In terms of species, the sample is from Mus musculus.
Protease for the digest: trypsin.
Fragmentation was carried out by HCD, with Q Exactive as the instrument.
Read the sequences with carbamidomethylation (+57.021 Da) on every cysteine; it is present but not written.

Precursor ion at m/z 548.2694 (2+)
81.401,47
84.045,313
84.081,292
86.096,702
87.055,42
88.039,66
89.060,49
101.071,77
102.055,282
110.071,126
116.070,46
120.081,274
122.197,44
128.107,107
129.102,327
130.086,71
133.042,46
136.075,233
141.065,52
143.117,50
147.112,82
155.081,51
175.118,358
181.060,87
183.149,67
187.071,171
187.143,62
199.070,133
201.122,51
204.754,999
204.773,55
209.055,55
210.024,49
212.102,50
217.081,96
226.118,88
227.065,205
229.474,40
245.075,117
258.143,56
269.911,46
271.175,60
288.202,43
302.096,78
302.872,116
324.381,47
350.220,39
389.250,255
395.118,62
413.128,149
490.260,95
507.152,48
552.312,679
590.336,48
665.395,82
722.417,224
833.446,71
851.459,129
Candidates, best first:
1. EDEGLYTIR	99%
Elemental formula: C47H74N12O18
Theoretical neutral mass: 1094.5244 Da
Share of listed intensity explained: 51%
Protein's organism: Mus musculus
Measured neutral mass: 1094.524 Da
Residues whose order the peaks leave open: E1-D2
Assigned peaks: 175.118 y1, 288.202 y2, 389.250 y3, 552.312 y4, 665.395 y5, 722.417 y6, 851.459 y7, 245.075 b2, 271.175 y2-17, 833.446 y7-18, 227.065 b2-18, 413.128 b4-18, 102.055 a1, 217.081 a2, 187.071 internal EG, 302.096 internal DEG, 84.045 immonium E-18, 86.096 immonium L/I, 88.039 immonium D, 136.075 immonium Y